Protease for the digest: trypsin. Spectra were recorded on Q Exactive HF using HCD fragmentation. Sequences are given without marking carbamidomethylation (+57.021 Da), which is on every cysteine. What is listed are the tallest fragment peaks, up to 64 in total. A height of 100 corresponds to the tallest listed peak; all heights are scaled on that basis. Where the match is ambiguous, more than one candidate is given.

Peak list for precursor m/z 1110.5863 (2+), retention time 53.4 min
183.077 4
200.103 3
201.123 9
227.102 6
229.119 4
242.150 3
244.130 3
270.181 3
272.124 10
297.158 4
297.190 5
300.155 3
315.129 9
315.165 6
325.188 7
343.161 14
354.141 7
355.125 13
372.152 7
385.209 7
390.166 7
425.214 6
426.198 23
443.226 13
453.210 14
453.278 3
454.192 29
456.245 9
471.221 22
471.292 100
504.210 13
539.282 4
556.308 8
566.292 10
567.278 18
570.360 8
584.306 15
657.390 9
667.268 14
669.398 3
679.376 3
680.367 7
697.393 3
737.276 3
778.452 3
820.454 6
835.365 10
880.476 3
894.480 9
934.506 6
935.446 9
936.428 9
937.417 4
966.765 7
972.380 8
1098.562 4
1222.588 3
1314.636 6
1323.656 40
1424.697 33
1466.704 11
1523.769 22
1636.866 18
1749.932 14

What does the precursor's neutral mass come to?
Multiplying (m/z − 1.00728) by 2 gives a neutral mass of 2219.158 Da.

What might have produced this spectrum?
- QADGVIIVTPEYNYSVPGGLK, probability 0.99

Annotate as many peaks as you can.
b2-NH3 = 183.077, b2 = 200.103, int(VT) = 201.123, int(PE) = 227.102, int(GVI) = 270.181, int(DGV) = 272.124, b3 = 315.129, int(PGGL) = 325.188, int(ADGV) = 343.161, b4-H2O = 354.141, b4-NH3 = 355.125, b4 = 372.152, int(DGVI) = 385.209, int(PEY) = 390.166, a5 = 443.226, b5-H2O = 453.210, b5-NH3 = 454.192, b5 = 471.221, y5 = 471.292, int(PEYN) = 504.210, a6 = 556.308, b6-H2O = 566.292, b6-NH3 = 567.278, y6 = 570.360, b6 = 584.306, y7 = 657.390, int(PEYNY) = 667.268, b7-H2O = 679.376, b7-NH3 = 680.367, b7 = 697.393, b8-H2O = 778.452, y8 = 820.454, b9-NH3 = 880.476, y9 = 934.506, y12 = 1323.656, y13 = 1424.697, y14 = 1523.769, y15 = 1636.866, y16 = 1749.932

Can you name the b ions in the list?
b2, b3, b4, b5, b6 and b7.

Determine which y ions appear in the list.
y5, y6, y7, y8, y9, y12, y13, y14, y15 and y16.

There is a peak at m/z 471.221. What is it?
The signal at m/z 471.221 is annotated b5: the first 5 residues (QADGV), charge 1+.

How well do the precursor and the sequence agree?
Calc. m/z 1110.5810, error +4.8 ppm.